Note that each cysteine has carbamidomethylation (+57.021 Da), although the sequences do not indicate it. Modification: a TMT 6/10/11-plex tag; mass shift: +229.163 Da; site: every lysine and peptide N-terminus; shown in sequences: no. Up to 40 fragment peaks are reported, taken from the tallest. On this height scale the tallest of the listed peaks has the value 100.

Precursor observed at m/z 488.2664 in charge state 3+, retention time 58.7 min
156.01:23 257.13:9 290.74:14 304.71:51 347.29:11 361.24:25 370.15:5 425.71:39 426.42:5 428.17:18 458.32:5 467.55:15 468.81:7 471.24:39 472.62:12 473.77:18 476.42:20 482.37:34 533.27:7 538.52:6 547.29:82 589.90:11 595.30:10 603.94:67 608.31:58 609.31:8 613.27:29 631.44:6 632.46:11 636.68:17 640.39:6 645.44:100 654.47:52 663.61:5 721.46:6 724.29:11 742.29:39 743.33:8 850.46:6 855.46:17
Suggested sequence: LQHLENELTH [firm]
Modified residues: only the fixed ones; Elemental formula: C61[13C]4H104N17[15N]O20; Calculated monoisotopic mass: 1461.7779 Da; Mass error: -0.3 ppm; Matched intensity: 82%; Bond coverage: 7 of 9; Precursor neutral mass: 1461.777 Da
Assignments:
y1 156.01
y2 257.13
b3^2 304.71
b4^2 361.24
y3 370.15
b5^2 425.71
y7^2 428.17
b2 471.24
b6-18^2 473.77
parent-18^3 482.37
b7^2 547.29
b8^2 603.94
b3 608.31
b3 M+1 609.31
y5 613.27
b9-18^2 645.44
b9^2 654.47
b4 721.46
y6-18 724.29
y6 742.29
y6 M+1 743.33
b5 850.46
y7 855.46

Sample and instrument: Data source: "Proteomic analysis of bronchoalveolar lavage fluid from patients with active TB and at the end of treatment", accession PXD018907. Taxon: Homo sapiens. The sample: material: bronchoalveolar lavage fluid supernatant; mixed groups: active TB pretreatment and end of treatment in one TMT set; extract: albumin and IgG depleted, C18 StageTip fractionated peptides; fraction: fraction 4. Protein cleavage by trypsin. Spectra from Orbitrap Fusion Lumos, fragmentation method CID. Low-resolution MS/MS; allow 0.5 m/z on fragment masses.